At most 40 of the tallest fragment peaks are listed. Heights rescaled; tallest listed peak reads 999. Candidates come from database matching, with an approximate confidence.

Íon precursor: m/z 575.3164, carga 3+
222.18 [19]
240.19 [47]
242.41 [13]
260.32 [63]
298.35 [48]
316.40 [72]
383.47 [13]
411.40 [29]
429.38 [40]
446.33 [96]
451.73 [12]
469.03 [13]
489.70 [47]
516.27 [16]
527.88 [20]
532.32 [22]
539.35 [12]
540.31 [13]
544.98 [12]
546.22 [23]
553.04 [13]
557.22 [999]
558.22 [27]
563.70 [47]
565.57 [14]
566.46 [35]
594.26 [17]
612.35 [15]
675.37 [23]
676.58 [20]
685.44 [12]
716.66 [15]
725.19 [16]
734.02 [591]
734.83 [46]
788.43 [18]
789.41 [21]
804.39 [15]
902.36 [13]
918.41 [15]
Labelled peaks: 546.22 = y5, 675.37 = y6, 557.22 = y10^2+, 734.02 = y13^2+, 489.70 = y13^3+, 240.19 = b2-H2O
Hits:
- EKPQEPLNLEEAAKK (90%)
Modifications: none; Error: +7.0 ppm; Bond coverage: 4 of 14; Measured neutral mass: 1722.927 Da

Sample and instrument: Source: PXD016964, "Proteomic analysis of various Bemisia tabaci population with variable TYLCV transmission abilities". Source organism: Bemisia tabaci. The protease here was trypsin. The spectra were recorded on LTQ Orbitrap Velos. Fragment tolerance: 0.5 m/z.